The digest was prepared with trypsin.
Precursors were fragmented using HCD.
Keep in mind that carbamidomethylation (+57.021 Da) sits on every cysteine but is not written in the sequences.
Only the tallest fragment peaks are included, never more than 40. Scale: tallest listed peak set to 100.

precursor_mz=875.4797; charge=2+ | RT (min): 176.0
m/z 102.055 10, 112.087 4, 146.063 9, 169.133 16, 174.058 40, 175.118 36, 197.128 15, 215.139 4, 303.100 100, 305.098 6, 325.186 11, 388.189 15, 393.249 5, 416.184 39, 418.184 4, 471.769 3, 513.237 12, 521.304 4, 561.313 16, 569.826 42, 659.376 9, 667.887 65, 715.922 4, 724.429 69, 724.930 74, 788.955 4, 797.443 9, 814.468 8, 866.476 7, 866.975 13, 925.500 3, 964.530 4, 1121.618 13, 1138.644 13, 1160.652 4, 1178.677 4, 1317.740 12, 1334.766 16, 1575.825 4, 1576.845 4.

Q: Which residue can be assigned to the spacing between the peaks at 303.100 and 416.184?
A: A gap of 113.084 fits leucine or isoleucine (L/I), residue mass 113.084.

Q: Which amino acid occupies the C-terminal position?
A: That is arginine (R).

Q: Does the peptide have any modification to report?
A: Yes, record acetylation on the N-terminus.

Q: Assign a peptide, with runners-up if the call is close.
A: (+42.01)-MEIPVPVQPSWLRR [99%]

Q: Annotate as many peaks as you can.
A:
  175.12 y1
  814.47 y6
  471.77 y7^2+
  521.30 y8^2+
  1138.64 y9
  569.83 y9^2+
  1334.77 y11
  667.89 y11^2+
  724.43 y12^2+
  788.96 y13^2+
  174.06 b1
  303.10 b2
  416.18 b3
  513.24 b4
  1575.83 b13
  797.44 y6-NH3
  925.50 y7-NH3
  1121.62 y9-NH3
  561.31 y9-NH3^2+
  1317.74 y11-NH3
  659.38 y11-NH3^2+
  715.92 y12-NH3^2+
  146.06 a1
  388.19 a3
  866.48 precursor-H2O^2+
  169.13 int PV-CO
  197.13 int PV
  325.19 int PVQ
  393.25 int PVPV
  102.06 Imm-E
  112.09 Imm-R-NH3
  724.93 y12^2+ isotope
  866.98 precursor-H2O^2+ isotope

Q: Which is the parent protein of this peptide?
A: Heat shock protein beta-6 (HSPB6, O14558), residues 1 to 14.

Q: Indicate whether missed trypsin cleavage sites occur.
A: The sequence shows 1: after R13.

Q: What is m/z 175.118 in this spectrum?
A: m/z 175.118 is y1: the last residue (R), charge 1+.